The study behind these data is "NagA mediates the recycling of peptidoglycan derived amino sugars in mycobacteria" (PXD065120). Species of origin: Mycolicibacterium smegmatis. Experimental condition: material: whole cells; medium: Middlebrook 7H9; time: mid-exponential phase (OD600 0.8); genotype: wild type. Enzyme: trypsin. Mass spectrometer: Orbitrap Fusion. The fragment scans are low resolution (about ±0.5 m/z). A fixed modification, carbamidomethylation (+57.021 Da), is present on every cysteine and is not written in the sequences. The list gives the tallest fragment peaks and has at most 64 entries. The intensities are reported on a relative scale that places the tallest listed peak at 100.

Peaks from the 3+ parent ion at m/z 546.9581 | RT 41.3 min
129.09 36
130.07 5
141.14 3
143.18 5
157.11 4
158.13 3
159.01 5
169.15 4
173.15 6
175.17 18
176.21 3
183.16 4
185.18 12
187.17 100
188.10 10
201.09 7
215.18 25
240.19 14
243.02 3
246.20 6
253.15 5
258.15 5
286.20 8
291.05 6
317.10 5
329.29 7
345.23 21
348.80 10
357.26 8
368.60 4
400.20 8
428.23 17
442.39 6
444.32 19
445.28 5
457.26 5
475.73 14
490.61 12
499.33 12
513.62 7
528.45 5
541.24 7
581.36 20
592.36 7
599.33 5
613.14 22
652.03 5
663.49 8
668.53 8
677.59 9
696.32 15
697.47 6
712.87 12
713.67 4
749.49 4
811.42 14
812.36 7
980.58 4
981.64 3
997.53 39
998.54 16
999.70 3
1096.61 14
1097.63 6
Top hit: TLAEKVWDDHVVAR - confident
Elemental formula: C73H115N21O22; Monoisotopic mass: 1637.8526 Da; Precursor error: -0.1 ppm; Matched intensity: 62%; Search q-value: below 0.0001; Protein: 3-isopropylmalate dehydratase large subunit (leuC, A0QUY9); Position in protein: 13-26; Observed mass: 1637.852 Da; Order taken from the database: T1-L2
Annotation:
175.17	y1+
246.20	y2+
345.23	y3+
173.15	y3++
444.32	y4+
581.36	y5+
696.32	y6+
348.80	y6++
811.42	y7+
997.53	y8+
499.33	y8++
1096.61	y9+
613.14	y10++
677.59	y11++
712.87	y12++
475.73	y12+++
215.18	b2+
286.20	b3+
157.11	y1-H2O+
668.53	y11-H2O++
187.17	a2+
258.15	a3+
445.28	y4+ M+1
812.36	y7+ M+1
998.54	y8+ M+1
1097.63	y9+ M+1